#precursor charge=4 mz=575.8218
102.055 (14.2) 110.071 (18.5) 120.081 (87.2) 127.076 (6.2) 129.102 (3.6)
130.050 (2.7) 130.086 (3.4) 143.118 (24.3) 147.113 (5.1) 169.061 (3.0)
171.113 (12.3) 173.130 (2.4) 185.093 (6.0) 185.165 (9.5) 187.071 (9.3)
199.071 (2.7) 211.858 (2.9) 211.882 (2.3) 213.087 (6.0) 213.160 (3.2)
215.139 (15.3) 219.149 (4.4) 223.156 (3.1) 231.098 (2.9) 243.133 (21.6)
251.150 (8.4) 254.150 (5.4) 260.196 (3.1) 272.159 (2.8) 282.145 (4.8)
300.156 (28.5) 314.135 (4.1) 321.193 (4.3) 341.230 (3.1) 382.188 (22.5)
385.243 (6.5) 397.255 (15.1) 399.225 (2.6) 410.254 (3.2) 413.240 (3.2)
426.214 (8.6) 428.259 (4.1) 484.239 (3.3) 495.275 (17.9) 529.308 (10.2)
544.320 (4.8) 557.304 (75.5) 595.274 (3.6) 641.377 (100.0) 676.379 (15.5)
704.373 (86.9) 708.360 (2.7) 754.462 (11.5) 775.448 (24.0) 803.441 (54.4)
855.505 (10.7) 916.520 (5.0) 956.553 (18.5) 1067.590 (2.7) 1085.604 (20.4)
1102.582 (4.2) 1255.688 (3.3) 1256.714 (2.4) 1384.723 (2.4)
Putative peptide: RALSEFVIEGIETTIPFHLK
Confidence in the match: almost certain, 99%
Modified residues: none; Calculated mass: 2299.2576 Da; Intensity explained: 91%; Protein match: Biotin carboxylase 1 (accC1, P49787); Residues: 406-425; Taxon: Bacillus subtilis; Measured neutral mass: 2299.258 Da; Order taken from the database: R1-L3
Fragment matches: 102.055 -> immonium E | 110.071 -> immonium H | 120.081 -> immonium F | 129.102 -> y1-H2O | 130.086 -> y1-NH3 | 143.118 -> GI-CO internal | 147.113 -> y1 | 169.061 -> EG-H2O internal | 171.113 -> GI internal | 185.165 -> VI-CO internal | 187.071 -> EG internal | 213.087 -> ET-H2O internal | 213.160 -> VI internal | 215.139 -> TI internal | 223.156 -> HL-CO internal | 231.098 -> ET internal | 243.133 -> IE internal | 251.150 -> HL internal | 254.150 -> ALS-H2O internal | 260.196 -> y2 | 272.159 -> ALS internal | 282.145 -> IEG-H2O internal | 300.156 -> IEG internal | 321.193 -> y5²⁺ | 341.230 -> b3 | 382.188 -> PFH internal | 397.255 -> y3 | 399.225 -> VIEG internal | 410.254 -> b4-H2O | 413.240 -> IEGI internal | 428.259 -> b4 | 529.308 -> a5 | 544.320 -> y4 | 557.304 -> b5 | 641.377 -> y5 | 676.379 -> a6 | 704.373 -> b6 | 754.462 -> y6 | 775.448 -> a7 | 803.441 -> b7 | 855.505 -> y7 | 916.520 -> b8 | 956.553 -> y8 | 1067.590 -> y9-H2O | 1085.604 -> y9 | 1102.582 -> b10 | 1255.688 -> y11 | 1384.723 -> y12

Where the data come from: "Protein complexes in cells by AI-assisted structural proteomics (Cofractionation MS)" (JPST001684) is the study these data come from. In terms of species, the sample is from Bacillus subtilis subsp. subtilis str. 168. The sample: strain: 168. Digestion of the proteins employed trypsin. Which instrument? Q Exactive.